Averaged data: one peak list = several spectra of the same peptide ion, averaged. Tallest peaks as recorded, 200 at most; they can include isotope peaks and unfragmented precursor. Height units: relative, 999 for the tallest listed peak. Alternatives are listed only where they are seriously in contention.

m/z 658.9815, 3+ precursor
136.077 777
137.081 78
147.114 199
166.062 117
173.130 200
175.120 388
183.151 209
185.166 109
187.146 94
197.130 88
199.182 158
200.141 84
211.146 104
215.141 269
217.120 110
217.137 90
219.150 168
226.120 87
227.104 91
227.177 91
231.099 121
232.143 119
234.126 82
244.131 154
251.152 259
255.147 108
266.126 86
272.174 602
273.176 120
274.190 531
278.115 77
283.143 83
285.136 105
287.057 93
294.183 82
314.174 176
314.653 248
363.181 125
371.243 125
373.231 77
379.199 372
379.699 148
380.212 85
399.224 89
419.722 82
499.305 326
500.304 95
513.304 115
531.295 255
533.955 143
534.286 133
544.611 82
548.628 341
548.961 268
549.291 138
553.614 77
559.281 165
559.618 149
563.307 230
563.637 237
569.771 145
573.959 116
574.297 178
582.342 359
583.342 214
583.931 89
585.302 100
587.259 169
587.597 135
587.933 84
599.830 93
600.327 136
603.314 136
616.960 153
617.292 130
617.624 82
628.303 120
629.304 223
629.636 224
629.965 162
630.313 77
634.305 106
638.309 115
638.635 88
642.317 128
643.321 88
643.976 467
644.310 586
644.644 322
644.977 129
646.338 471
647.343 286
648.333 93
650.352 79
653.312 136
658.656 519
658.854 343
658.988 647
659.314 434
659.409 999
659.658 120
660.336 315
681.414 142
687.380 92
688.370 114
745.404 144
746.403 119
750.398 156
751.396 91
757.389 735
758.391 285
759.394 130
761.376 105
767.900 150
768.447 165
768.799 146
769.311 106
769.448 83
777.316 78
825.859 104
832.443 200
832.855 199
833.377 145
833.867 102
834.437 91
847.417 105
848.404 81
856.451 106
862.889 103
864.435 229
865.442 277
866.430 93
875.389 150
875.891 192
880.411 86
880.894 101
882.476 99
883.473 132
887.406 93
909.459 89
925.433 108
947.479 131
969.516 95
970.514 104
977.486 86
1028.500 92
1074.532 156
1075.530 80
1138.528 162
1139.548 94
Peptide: KLMTEFN[Deamidated]YN[Deamidated]SVM[Oxidation]QVPR
ID confidence: 0.99
PTMs: deamidation on N7, deamidation on N9 and oxidation on M12; Formula: C86H135N21O28S2; Matched intensity: 29%; Cleavages seen: 12 of 15; Protein's organism: Escherichia coli; Residues the ladder does not order: K1-M3, T4-E5
Fragment assignments: 136.077 is Y immonium; 658.988 is precursor^3; 272.174 is y2; 646.338 is y5; 659.314 is precursor^3 iso1; 175.120 is y1; 582.342 is y5-64; 499.305 is y4; 647.343 is y5 iso1; 865.442 is b7; 629.304 is y5-17; 583.342 is y5-64 iso1; 832.443 is y7; 768.447 is y7-64; 750.398 is b6; 745.404 is y6; 681.414 is y6-64; 603.314 is b5; 653.312 is precursor-17^3; 883.473 is y8-64; 947.479 is y8; 371.243 is y3; 273.176 is y2 iso1; 659.658 is precursor^3 iso2; 746.403 is y6 iso1; 255.147 is y2-17; 847.417 is b7-18; 585.302 is b5-18; 500.304 is y4 iso1; 1028.500 is b8; 751.396 is b6 iso1; 769.448 is y7-64 iso1; 848.404 is b7-17; 137.081 is Y immonium iso1; 630.313 is y5-17 iso1; 373.231 is b3

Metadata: Sample organism: Escherichia coli. Ion dissociation was performed by HCD.